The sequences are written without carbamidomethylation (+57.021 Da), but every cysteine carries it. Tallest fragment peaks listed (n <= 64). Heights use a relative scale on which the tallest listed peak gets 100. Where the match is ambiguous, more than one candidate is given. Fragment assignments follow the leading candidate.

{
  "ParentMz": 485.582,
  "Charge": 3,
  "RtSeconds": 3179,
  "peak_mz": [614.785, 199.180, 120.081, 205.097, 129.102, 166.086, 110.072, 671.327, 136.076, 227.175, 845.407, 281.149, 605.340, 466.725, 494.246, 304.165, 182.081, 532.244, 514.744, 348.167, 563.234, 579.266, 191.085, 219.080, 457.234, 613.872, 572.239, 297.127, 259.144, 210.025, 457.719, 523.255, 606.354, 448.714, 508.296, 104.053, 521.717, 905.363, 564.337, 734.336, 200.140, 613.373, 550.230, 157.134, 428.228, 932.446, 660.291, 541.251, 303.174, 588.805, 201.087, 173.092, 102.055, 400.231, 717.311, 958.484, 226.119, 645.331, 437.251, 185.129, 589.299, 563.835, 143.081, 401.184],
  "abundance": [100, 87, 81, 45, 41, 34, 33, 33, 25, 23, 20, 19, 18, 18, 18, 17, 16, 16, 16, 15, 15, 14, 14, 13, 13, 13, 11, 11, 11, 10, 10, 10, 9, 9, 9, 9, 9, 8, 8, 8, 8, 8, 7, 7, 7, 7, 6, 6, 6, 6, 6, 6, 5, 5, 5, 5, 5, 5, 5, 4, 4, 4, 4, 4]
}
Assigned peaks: 166.086 [y1] | 297.127 [y2] | 514.744 [y9^2] | 579.266 [y10^2] | 614.785 [y11^2] | 671.327 [y12^2] | 227.175 [b2] | 645.331 [b12^2] | 494.246 [y4-H2O] | 199.180 [a2] | 157.134 [internal LA-CO] | 173.092 [internal AE-CO] | 185.129 [internal LA] | 191.085 [internal SM-CO] | 201.087 [internal AE] | 219.080 [internal SM] | 102.055 [imm(E)] | 104.053 [imm(M)] | 120.081 [imm(F)]
Proposed peptide: LLAESRSEGKSMF
Assignment confidence: almost certain
Mods: none
Elemental formula: C62H103N17O21S
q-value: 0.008
From protein: Surfeit locus protein 4 (SURF4, O15260)
Order not shown by the fragments: S5-S11

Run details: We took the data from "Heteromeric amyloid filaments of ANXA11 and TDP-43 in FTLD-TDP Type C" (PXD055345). Species sampled: Homo sapiens. The sample: material: prefrontal cortex, sarkosyl-insoluble filament extract; clinical group: FTLD-TDP type C; extract: sarkosyl-insoluble, chymotrypsin digest; fraction: 4. For digestion, chymotrypsin was used. MS/MS on Q Exactive Plus, fragmentation by HCD.